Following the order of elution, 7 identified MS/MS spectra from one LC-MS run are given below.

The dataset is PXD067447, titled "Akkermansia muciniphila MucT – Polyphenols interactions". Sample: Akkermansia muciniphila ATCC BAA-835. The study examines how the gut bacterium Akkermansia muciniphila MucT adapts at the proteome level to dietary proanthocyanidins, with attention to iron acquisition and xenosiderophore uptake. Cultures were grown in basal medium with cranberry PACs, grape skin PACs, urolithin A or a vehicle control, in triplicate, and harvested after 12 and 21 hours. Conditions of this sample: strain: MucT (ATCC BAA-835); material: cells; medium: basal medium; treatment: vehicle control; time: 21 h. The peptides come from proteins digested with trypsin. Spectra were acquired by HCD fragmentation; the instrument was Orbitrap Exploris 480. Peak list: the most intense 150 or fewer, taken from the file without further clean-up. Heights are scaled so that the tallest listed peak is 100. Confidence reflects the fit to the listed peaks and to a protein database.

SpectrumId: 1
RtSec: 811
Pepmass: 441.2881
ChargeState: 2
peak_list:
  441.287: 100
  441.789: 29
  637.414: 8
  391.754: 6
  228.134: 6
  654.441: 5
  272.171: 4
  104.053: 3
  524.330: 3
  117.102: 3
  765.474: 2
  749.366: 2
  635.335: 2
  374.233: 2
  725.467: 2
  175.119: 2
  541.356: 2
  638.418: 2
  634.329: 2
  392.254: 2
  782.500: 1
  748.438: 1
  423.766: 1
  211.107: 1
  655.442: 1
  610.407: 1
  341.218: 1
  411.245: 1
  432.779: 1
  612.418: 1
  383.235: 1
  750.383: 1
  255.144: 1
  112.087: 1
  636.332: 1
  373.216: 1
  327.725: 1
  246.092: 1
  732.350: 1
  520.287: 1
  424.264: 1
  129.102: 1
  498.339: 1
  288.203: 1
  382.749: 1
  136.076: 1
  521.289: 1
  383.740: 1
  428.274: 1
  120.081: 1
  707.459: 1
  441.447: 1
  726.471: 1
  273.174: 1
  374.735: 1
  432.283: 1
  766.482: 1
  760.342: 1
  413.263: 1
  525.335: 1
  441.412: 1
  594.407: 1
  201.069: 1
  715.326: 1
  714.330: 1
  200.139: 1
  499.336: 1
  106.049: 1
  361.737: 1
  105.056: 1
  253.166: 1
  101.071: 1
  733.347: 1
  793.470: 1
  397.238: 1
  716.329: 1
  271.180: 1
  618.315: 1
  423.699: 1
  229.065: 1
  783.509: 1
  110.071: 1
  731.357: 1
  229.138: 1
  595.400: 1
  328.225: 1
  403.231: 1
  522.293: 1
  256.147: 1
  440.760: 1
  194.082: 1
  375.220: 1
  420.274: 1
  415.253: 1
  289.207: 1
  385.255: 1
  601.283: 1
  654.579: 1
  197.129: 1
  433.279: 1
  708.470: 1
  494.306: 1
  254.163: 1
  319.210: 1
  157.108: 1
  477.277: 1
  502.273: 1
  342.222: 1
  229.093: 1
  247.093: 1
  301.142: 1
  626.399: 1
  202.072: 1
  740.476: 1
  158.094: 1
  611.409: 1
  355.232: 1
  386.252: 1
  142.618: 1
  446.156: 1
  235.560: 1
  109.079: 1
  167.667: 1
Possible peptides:
* VQLLRPR | confident, 99%
Mods: none | Chemical formula: C39H72N14O9 | Precursor mass error: +1.1 ppm | Species: Akkermansia muciniphila | Precursor neutral mass: 880.562 Da
Peak assignments: Q immonium = 101.07 | R-NH3 immonium = 112.09 | y1-H2O = 157.11 | y1-NH3 = 158.09 | y1 = 175.12 | a2 = 200.14 | b2-NH3 = 211.11 | b2 = 228.13 | b2+i = 229.14 | y2-H2O = 254.16 | y2-NH3 = 255.14 | y2-NH3+i = 256.15 | y4^2 = 271.18 | y2 = 272.17 | y2+i = 273.17 | y5-NH3^2 = 319.21 | y5^2 = 327.73 | y5^2+i = 328.23 | b3 = 341.22 | b3+i = 342.22 | int. QLL = 355.23 | y6-NH3^2 = 383.24 | y6-NH3^2+i = 383.74 | y6^2 = 391.75 | y6^2+i = 392.25 | y3-NH3 = 411.25 | y3 = 428.27 | precursor-H2O^2 = 432.28 | precursor-NH3^2 = 432.78 | precursor-NH3^2+i = 433.28 | precursor^2 = 441.29 | precursor^2+i = 441.79 | y4-NH3 = 524.33 | y4-NH3+i = 525.34 | y4 = 541.36 | b5 = 610.41 | b5+i = 611.41 | y5-NH3 = 637.41 | y5-NH3+i = 638.42 | y5 = 654.44 | y5+i = 655.44 | b6 = 707.46 | y6-NH3 = 765.47 | y6-NH3+i = 766.48 | y6 = 782.50 | y6+i = 783.51

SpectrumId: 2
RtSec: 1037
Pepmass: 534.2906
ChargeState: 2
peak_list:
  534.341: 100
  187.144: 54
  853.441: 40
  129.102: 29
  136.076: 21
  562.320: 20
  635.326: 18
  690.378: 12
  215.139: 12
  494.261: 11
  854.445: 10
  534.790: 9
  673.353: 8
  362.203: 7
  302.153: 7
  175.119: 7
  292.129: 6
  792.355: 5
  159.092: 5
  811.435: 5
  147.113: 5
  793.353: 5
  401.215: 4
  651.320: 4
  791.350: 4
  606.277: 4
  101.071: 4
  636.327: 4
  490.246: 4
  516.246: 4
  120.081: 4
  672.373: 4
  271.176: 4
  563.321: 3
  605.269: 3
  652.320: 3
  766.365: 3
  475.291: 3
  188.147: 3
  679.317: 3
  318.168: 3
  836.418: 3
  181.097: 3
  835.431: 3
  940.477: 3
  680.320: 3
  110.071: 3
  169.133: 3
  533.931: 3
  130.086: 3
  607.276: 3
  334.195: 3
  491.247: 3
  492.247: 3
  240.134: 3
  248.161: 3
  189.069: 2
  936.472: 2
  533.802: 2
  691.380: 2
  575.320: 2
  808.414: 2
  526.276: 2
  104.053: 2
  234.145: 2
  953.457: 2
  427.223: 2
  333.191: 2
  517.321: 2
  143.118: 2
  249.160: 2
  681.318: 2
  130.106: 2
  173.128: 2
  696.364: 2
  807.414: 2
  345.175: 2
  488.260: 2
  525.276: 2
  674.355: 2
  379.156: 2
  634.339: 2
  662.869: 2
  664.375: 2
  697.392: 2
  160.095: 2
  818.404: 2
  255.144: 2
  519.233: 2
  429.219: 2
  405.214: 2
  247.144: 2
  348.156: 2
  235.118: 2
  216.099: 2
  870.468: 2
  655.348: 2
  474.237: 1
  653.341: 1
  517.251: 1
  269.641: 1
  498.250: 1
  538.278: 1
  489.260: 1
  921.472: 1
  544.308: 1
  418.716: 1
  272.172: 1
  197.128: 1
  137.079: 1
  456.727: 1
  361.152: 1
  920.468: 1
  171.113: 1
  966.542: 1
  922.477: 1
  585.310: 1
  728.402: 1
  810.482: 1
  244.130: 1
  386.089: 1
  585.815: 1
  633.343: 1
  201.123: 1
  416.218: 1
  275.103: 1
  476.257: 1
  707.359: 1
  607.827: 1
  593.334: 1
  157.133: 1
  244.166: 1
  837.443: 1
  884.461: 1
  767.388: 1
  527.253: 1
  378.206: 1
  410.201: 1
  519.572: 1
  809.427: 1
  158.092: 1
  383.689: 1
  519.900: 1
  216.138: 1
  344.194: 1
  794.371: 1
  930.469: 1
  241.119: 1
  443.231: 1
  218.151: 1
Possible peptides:
* TLYQSINTK | confident, 99%
Mods: none | Chemical formula: C47H78N12O16 | Precursor mass error: +0.7 ppm | Species: Akkermansia muciniphila | Precursor neutral mass: 1066.567 Da
Peak assignments: Q immonium = 101.07 | y1-H2O = 129.10 | y1-NH3 = 130.09 | y1-H2O+i = 130.11 | Y immonium = 136.08 | Y immonium+i = 137.08 | y1 = 147.11 | int. SI-CO = 173.13 | a2 = 187.14 | a2+i = 188.15 | b2-H2O = 197.13 | int. SI = 201.12 | b2 = 215.14 | int. QS = 216.10 | y2 = 248.16 | int. YQ = 292.13 | y3-H2O = 344.19 | y3-NH3 = 345.18 | y3 = 362.20 | b3 = 378.21 | int. LYQ = 405.21 | y7-NH3^2 = 418.72 | y7^2 = 427.22 | y4 = 475.29 | int. LYQS = 492.25 | y5-H2O = 544.31 | y5 = 562.32 | y5+i = 563.32 | y6-H2O = 672.37 | y6-NH3 = 673.35 | y6-NH3+i = 674.36 | y6 = 690.38 | y6+i = 691.38 | y7-H2O = 835.43 | y7-NH3 = 836.42 | y7 = 853.44 | y7+i = 854.45 | b8 = 921.47 | b8+i = 922.48
Probably co-isolated: RGTNSYKWDSMPR (3+), giving y1 = 175.12 | y2 = 272.17 | b4 = 429.22 | y4 = 490.25 | y5 = 605.27 | b6 = 679.32 | y6 = 791.35 | b7 = 807.41

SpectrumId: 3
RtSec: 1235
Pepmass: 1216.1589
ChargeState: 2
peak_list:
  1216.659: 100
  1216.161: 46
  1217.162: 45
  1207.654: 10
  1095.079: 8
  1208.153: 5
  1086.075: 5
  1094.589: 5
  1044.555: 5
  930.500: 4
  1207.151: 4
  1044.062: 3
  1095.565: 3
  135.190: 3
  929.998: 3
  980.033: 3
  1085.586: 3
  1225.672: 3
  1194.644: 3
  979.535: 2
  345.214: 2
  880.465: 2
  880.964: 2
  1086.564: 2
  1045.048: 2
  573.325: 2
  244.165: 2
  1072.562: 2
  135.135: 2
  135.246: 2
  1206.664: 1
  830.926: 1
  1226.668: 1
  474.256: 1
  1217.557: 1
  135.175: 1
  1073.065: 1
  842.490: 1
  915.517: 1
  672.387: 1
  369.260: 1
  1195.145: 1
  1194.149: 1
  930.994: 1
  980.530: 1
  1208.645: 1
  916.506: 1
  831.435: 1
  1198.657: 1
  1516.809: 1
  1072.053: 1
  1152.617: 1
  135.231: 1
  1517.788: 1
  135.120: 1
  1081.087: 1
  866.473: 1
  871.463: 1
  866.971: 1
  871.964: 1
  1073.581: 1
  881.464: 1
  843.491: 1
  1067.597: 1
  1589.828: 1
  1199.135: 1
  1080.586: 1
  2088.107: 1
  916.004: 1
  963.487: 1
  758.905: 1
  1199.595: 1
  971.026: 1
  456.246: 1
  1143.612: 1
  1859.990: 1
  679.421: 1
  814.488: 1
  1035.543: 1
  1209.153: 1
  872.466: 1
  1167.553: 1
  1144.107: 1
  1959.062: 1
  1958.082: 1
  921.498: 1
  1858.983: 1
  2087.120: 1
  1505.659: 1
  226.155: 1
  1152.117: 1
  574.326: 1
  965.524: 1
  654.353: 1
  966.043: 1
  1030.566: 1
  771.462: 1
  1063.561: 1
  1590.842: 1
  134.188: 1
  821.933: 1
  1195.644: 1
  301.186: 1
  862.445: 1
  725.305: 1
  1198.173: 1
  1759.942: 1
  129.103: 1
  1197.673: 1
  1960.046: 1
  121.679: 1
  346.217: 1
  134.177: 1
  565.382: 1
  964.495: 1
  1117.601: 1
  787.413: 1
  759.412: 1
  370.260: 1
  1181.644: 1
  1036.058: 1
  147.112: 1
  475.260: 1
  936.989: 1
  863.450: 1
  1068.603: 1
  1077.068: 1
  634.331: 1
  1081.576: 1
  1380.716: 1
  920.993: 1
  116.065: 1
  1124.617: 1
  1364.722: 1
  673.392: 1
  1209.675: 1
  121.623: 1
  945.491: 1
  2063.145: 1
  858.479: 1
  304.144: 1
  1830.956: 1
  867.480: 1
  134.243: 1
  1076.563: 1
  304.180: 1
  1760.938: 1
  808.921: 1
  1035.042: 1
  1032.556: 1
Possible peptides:
* VLRPVNYPQGTPGHGSVVVETPK | confident, 99%
Mods: none | Chemical formula: C109H175N31O32 | Precursor mass error: +0.5 ppm | Species: Akkermansia muciniphila | Precursor neutral mass: 2430.303 Da
Peak assignments: y1-H2O = 129.10 | y1 = 147.11 | y2-H2O = 226.16 | y2 = 244.17 | y3 = 345.21 | y3+i = 346.22 | b3 = 369.26 | y4-H2O = 456.25 | y4 = 474.26 | y4+i = 475.26 | b5 = 565.38 | y5 = 573.33 | y5+i = 574.33 | y13^2 = 654.35 | y6 = 672.39 | y6+i = 673.39 | b6 = 679.42 | b14^2 = 758.91 | b14^2+i = 759.41 | y7 = 771.46 | b15^2 = 787.41 | a7 = 814.49 | b16-H2O^2 = 821.93 | b16^2 = 830.93 | b16^2+i = 831.44 | b7 = 842.49 | b7+i = 843.49 | y8 = 858.48 | b17-H2O^2 = 871.46 | b17-H2O^2+i = 871.96 | b17-H2O^2+2i = 872.47 | b17^2 = 880.47 | b17^2+i = 880.96 | b17^2+2i = 881.46 | y9 = 915.52 | b18-H2O^2 = 920.99 | b18-NH3^2 = 921.50 | b18^2 = 930.00 | b18^2+i = 930.50 | b18^2+2i = 930.99 | b19-NH3^2 = 971.03 | b19^2 = 979.54 | b19^2+i = 980.03 | b19^2+2i = 980.53 | b20-H2O^2 = 1035.04 | y10-NH3 = 1035.54 | b20^2 = 1044.06 | b20^2+i = 1044.56 | b20^2+2i = 1045.05 | b9 = 1067.60 | b9+i = 1068.60 | b21-H2O^2 = 1085.59 | b21-NH3^2 = 1086.08 | b21^2 = 1094.59 | b10 = 1124.62 | a11 = 1197.67 | y12 = 1206.66 | precursor-H2O^2 = 1207.15 | precursor-NH3^2 = 1207.65 | precursor-NH3^2+i = 1208.15 | precursor-NH3^2+2i = 1208.65 | precursor-NH3^2+3i = 1209.15 | precursor^2 = 1216.16 | precursor^2+i = 1216.66 | precursor^2+2i = 1217.16 | b11 = 1225.67 | b11+i = 1226.67 | y14 = 1364.72 | b14 = 1516.81 | y16 = 1589.83 | y16+i = 1590.84 | b17 = 1759.94 | b17+i = 1760.94 | b18 = 1858.98 | b18+i = 1859.99 | b19 = 1958.08 | b20 = 2087.12 | b20+i = 2088.11

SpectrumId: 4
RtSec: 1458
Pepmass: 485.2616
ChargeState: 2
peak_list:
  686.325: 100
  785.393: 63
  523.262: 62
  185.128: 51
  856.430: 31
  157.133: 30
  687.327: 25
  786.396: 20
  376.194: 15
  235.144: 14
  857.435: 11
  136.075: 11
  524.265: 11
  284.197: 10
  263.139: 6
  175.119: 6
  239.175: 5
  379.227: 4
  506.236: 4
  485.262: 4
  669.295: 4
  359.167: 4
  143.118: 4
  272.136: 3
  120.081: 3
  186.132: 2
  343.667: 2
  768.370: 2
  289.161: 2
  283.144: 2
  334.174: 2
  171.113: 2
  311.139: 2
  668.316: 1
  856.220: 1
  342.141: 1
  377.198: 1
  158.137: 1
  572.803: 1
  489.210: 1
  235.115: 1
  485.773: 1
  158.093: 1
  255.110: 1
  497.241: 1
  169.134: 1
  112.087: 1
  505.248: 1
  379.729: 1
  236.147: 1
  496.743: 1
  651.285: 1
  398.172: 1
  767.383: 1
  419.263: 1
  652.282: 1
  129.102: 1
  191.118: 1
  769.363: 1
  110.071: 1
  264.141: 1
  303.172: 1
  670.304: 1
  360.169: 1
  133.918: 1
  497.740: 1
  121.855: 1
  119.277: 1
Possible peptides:
* LAVYFSNR | confident, 99%
Mods: none | Chemical formula: C45H68N12O12 | Precursor mass error: +0.7 ppm | Species: Akkermansia muciniphila | Precursor neutral mass: 968.509 Da
Peak assignments: R-NH3 immonium = 112.09 | F immonium = 120.08 | Y immonium = 136.08 | int. AV-CO = 143.12 | a2 = 157.13 | y1-NH3 = 158.09 | a2+i = 158.14 | int. AV = 171.11 | y1 = 175.12 | b2 = 185.13 | b2+i = 186.13 | int. VY-CO = 235.14 | int. VY-CO+i = 236.15 | int. VY = 263.14 | int. VY+i = 264.14 | y2-NH3 = 272.14 | int. YF-CO = 283.14 | b3 = 284.20 | y2 = 289.16 | int. YF = 311.14 | int. AVY = 334.17 | y5^2 = 343.67 | y3-NH3 = 359.17 | y3-NH3+i = 360.17 | y3 = 376.19 | y3+i = 377.20 | int. YFS = 398.17 | precursor^2 = 485.26 | int. VYFS = 497.24 | y4-H2O = 505.25 | y4-NH3 = 506.24 | y4 = 523.26 | y4+i = 524.27 | y5-H2O = 668.32 | y5-NH3 = 669.30 | y5-NH3+i = 670.30 | y5 = 686.33 | y5+i = 687.33 | y6-H2O = 767.38 | y6-NH3 = 768.37 | y6 = 785.39 | y6+i = 786.40 | y7 = 856.43 | y7+i = 857.44

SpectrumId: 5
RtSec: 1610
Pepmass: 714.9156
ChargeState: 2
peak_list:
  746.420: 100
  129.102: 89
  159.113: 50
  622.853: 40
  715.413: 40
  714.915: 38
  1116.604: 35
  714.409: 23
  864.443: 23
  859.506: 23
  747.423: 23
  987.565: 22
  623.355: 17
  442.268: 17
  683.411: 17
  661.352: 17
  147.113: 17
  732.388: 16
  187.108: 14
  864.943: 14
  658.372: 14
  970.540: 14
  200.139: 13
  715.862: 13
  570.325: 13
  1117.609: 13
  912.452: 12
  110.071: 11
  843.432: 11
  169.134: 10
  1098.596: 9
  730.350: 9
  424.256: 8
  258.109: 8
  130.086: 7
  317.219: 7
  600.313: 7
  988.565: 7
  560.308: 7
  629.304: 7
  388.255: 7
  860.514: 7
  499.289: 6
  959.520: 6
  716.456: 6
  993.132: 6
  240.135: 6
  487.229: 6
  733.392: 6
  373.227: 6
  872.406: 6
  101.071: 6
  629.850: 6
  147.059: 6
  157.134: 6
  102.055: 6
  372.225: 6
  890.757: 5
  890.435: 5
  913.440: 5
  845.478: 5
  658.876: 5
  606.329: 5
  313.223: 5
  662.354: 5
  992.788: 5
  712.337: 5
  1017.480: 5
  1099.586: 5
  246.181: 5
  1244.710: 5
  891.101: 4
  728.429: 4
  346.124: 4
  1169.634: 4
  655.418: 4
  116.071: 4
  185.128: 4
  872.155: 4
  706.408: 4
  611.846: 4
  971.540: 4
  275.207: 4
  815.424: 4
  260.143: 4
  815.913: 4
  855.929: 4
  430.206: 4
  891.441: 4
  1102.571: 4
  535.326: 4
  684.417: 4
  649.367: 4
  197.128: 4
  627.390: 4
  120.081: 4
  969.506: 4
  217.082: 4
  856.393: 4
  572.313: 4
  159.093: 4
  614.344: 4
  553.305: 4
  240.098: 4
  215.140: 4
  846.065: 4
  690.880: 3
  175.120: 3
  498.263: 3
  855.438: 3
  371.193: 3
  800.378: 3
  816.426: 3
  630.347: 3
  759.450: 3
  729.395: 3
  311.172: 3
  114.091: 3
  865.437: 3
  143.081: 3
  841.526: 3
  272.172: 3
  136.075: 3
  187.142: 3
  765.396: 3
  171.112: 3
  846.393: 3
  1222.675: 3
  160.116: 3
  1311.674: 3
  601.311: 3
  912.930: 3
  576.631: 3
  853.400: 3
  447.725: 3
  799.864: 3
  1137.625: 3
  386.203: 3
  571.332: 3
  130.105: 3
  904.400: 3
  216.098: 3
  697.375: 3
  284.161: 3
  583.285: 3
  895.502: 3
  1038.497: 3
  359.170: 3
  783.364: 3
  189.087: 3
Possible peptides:
* LAKEQIPNFAGIK | confident, 99%
Mods: none | Chemical formula: C66H109N17O18 | Precursor mass error: +2.1 ppm | Species: Akkermansia muciniphila | Precursor neutral mass: 1427.817 Da
Peak assignments: Q immonium = 101.07 | E immonium = 102.06 | F immonium = 120.08 | y1-H2O = 129.10 | y1-NH3 = 130.09 | y1-H2O+i = 130.11 | y1 = 147.11 | a2 = 157.13 | int. GI = 171.11 | b2 = 185.13 | int. AK = 200.14 | int. EQ-H2O = 240.10 | int. EQ = 258.11 | b3 = 313.22 | y3 = 317.22 | int. PNF = 359.17 | int. EQI = 371.19 | int. KEQ = 386.20 | y4 = 388.26 | b4-H2O = 424.26 | int. PNFA = 430.21 | b4 = 442.27 | int. PNFAG = 487.23 | int. KEQI = 499.29 | y5 = 535.33 | b5-NH3 = 553.31 | b5 = 570.33 | b5+i = 571.33 | int. PNFAGI = 600.31 | int. PNFAGI+i = 601.31 | y11-NH3^2 = 614.34 | y11^2 = 622.85 | y11^2+i = 623.36 | y6 = 649.37 | a6 = 655.42 | y12^2 = 658.37 | y12^2+i = 658.88 | b6 = 683.41 | b6+i = 684.42 | precursor-NH3^2 = 706.41 | precursor^2 = 714.92 | precursor^2+i = 715.41 | y7-NH3 = 729.40 | y7 = 746.42 | y7+i = 747.42 | y8 = 859.51 | y8+i = 860.51 | y9-NH3 = 970.54 | y9-NH3+i = 971.54 | y9 = 987.57 | y9+i = 988.57 | y10-H2O = 1098.60 | y10-NH3 = 1099.59 | y10 = 1116.60 | y10+i = 1117.61 | b11 = 1169.63 | y11 = 1244.71

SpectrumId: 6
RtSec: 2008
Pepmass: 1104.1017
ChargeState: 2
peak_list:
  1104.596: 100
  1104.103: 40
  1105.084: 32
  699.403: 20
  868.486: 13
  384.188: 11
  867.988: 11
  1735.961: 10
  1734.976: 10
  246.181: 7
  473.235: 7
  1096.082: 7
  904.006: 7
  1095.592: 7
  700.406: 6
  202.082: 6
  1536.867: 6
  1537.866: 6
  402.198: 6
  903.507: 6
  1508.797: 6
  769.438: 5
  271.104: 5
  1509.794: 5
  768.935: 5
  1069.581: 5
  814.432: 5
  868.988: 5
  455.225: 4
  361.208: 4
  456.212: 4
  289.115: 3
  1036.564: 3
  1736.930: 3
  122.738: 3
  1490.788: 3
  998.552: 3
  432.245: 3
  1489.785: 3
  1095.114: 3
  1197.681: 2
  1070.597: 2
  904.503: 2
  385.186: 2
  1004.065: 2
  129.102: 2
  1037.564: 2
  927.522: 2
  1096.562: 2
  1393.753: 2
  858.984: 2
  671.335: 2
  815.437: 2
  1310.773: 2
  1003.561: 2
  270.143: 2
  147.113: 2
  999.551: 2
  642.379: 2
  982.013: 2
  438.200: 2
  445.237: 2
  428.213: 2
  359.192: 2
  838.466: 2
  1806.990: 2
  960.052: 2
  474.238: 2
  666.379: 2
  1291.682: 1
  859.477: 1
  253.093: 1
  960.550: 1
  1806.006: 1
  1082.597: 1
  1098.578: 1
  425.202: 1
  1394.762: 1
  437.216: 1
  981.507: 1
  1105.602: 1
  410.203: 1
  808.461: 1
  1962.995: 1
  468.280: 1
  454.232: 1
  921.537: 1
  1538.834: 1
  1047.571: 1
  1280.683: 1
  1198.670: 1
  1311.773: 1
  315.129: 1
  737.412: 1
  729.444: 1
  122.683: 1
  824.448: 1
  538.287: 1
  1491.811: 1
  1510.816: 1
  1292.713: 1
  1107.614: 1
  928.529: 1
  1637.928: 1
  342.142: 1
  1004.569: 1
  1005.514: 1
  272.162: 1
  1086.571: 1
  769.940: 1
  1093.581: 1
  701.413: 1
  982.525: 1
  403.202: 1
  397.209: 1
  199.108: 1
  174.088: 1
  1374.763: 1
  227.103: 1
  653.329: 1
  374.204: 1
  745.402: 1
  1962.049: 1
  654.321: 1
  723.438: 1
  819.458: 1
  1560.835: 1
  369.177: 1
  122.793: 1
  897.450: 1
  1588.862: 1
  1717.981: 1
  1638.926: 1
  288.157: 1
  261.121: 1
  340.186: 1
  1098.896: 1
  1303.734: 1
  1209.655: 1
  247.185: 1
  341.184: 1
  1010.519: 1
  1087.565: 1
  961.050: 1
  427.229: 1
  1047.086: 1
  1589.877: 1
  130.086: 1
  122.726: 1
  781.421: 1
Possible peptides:
* NSSLAPTPELKAAIDGPLADVK | confident, 99%
Mods: none | Chemical formula: C97H163N25O33 | Precursor mass error: +2.0 ppm | Species: Akkermansia muciniphila | Precursor neutral mass: 2206.189 Da
Peak assignments: y1-H2O = 129.10 | y1-NH3 = 130.09 | y1 = 147.11 | a2 = 174.09 | int. PT = 199.11 | b2 = 202.08 | int. PE = 227.10 | y2 = 246.18 | y2+i = 247.19 | a3 = 261.12 | int. APT = 270.14 | b3-H2O = 271.10 | int. SLA = 272.16 | int. SSL = 288.16 | b3 = 289.12 | int. PEL = 340.19 | int. SSLA = 359.19 | y3 = 361.21 | a4 = 374.20 | b4-H2O = 384.19 | int. PLAD = 397.21 | b4 = 402.20 | b4+i = 403.20 | int. PTPE = 425.20 | y4 = 432.25 | a5 = 445.24 | b5-H2O = 455.23 | b5-NH3 = 456.21 | int. PELK = 468.28 | b5 = 473.24 | b5+i = 474.24 | int. PTPEL = 538.29 | y6 = 642.38 | b7-H2O = 653.33 | int. PTPELK = 666.38 | b7 = 671.34 | y7 = 699.40 | y7+i = 700.41 | y7+2i = 701.41 | y15^2 = 768.94 | y15^2+i = 769.44 | y15^2+2i = 769.94 | y8 = 814.43 | y8+i = 815.44 | y16^2 = 819.46 | y17-H2O^2 = 858.98 | y17^2 = 867.99 | y17^2+i = 868.49 | y17^2+2i = 868.99 | y18^2 = 903.51 | y18^2+i = 904.01 | y18^2+2i = 904.50 | y9 = 927.52 | y9+i = 928.53 | y19^2 = 960.05 | y19^2+i = 960.55 | y19^2+2i = 961.05 | b20^2 = 981.51 | b20^2+i = 982.01 | a10 = 982.53 | y10 = 998.55 | y10+i = 999.55 | y20^2 = 1003.56 | y20^2+i = 1004.07 | y20^2+2i = 1004.57 | b10 = 1010.52 | y21^2 = 1047.09 | y11 = 1069.58 | precursor-NH3^2 = 1095.59 | precursor^2 = 1104.10 | precursor^2+i = 1104.60 | y12 = 1197.68 | b12 = 1209.66 | b13 = 1280.68 | y13 = 1310.77 | y13+i = 1311.77 | b14 = 1393.75 | b14+i = 1394.76 | b15-H2O = 1490.79 | b15 = 1508.80 | b15+i = 1509.79 | y15 = 1536.87 | y15+i = 1537.87 | y16 = 1637.93 | y16+i = 1638.93 | y17 = 1734.98 | y18 = 1806.01

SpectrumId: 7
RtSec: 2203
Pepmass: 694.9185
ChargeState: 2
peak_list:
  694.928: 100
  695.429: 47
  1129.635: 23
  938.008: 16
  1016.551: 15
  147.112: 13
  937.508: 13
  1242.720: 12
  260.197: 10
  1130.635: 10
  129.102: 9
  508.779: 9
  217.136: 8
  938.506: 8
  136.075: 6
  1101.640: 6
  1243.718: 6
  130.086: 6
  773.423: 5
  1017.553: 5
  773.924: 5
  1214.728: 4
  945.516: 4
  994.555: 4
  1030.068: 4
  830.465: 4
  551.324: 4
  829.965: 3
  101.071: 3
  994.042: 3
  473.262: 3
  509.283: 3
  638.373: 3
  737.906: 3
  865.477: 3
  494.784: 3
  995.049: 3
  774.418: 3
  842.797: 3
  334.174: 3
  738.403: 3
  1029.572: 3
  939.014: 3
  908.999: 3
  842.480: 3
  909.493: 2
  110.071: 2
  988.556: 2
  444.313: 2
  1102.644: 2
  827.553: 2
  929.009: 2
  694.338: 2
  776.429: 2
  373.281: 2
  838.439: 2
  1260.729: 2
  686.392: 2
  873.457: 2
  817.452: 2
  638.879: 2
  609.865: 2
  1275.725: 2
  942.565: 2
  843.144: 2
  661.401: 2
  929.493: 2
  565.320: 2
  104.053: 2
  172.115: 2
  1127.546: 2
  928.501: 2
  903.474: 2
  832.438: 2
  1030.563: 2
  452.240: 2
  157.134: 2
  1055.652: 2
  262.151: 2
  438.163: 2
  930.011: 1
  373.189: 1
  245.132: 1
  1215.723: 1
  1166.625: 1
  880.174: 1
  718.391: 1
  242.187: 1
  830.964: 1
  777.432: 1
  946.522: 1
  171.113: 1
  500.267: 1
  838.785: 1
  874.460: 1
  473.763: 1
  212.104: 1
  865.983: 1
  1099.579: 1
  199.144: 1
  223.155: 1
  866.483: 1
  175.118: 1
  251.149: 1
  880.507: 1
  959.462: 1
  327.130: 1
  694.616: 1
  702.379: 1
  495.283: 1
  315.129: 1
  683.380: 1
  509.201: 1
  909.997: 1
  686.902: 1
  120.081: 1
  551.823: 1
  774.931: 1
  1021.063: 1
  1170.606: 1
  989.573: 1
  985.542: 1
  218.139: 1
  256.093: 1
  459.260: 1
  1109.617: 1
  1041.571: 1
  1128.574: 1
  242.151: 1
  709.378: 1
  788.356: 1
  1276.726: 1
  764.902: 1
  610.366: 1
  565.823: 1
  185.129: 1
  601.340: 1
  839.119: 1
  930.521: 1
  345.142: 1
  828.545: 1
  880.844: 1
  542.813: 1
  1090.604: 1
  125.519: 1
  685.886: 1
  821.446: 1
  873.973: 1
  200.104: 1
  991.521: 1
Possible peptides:
* LGYLDRVQALLK | confident, 99%
Mods: none | Chemical formula: C64H109N17O17 | Precursor mass error: +2.7 ppm | Species: Akkermansia muciniphila | Precursor neutral mass: 1387.822 Da
Peak assignments: Q immonium = 101.07 | y1-H2O = 129.10 | y1-NH3 = 130.09 | Y immonium = 136.08 | y1 = 147.11 | int. AL-CO = 157.13 | b2 = 171.11 | int. AL = 185.13 | int. QA = 200.10 | y2-H2O = 242.19 | y2 = 260.20 | b3 = 334.17 | y3 = 373.28 | y4 = 444.31 | b8^2 = 473.26 | b8^2+i = 473.76 | b9-NH3^2 = 500.27 | b9^2 = 508.78 | b9^2+i = 509.28 | b10^2 = 565.32 | b10^2+i = 565.82 | y10-NH3^2 = 601.34 | y10^2 = 609.87 | y10^2+i = 610.37 | y11^2 = 638.37 | y11^2+i = 638.88 | precursor-NH3^2 = 686.39 | b6 = 718.39 | b7 = 817.45 | y7 = 827.55 | b8-NH3 = 928.50 | y8 = 942.57 | b8 = 945.52 | b8+i = 946.52 | a9 = 988.56 | b9 = 1016.55 | b9+i = 1017.55 | y9 = 1055.65 | a10 = 1101.64 | a10+i = 1102.64 | b10 = 1129.64 | b10+i = 1130.64 | a11 = 1214.73 | a11+i = 1215.72 | b11 = 1242.72 | b11+i = 1243.72 | y11 = 1275.73 | y11+i = 1276.73